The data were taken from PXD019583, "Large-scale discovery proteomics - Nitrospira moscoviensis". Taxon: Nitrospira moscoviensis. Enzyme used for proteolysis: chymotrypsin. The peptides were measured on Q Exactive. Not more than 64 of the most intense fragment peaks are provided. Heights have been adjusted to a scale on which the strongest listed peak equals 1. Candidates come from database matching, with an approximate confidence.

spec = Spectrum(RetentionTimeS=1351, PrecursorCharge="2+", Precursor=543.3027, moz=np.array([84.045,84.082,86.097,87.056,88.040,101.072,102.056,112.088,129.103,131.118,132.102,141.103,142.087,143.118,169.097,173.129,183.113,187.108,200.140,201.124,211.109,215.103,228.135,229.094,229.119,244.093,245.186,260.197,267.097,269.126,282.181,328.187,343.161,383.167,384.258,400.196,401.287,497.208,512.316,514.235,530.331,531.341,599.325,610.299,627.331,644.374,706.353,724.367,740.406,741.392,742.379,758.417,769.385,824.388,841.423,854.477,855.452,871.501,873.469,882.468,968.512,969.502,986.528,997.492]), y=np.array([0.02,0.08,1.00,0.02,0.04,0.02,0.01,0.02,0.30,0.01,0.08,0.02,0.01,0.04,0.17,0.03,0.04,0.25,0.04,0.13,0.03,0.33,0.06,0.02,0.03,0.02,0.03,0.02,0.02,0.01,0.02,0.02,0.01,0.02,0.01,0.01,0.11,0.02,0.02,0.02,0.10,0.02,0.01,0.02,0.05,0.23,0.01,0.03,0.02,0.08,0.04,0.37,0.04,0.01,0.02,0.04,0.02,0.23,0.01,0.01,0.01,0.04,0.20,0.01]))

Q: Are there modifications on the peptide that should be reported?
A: No modification to report.

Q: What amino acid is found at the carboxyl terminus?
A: L/I, leucine or isoleucine.

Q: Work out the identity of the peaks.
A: y1 +L 132.102; y2 +L 245.186; y3 +R 401.287; y4 +E 530.331; y5 +N 644.374; y6 +N 758.417; y7 +L 871.501; y8 +D 986.528; b2 +VD 215.103; b3 +L 328.187; b7 841.423; y3-NH3 384.258; y4-H2O 512.316; y6-H2O 740.406; y6-NH3 741.392; y7-NH3 854.477; y8-H2O 968.512; y8-NH3 969.502; b7-NH3 824.388; a2 187.108; internal LN-CO 200.140; internal DL-CO 201.124; internal LN 228.135; internal NN 229.094; internal DL 229.119; internal NE 244.093; internal DLN 343.161; internal NER 400.196; internal NNER 514.235; imm(E-H2O) 84.045; imm(L/I) 86.097; imm(N) 87.056; imm(D) 88.040; imm(E) 102.056; imm(R-NH3) 112.088

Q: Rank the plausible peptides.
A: VDLNNERLL, probability 0.99

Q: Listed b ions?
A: b2, b3 and b7.

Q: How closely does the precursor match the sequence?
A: The theoretical value, m/z 543.3011, yields a relative error of +2.9 ppm.

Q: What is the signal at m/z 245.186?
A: Assignment for m/z 245.186: y2, i.e. the last 2 residues (LL), charge 1+.

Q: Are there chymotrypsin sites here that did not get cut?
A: 2 missed: after L3 and L8.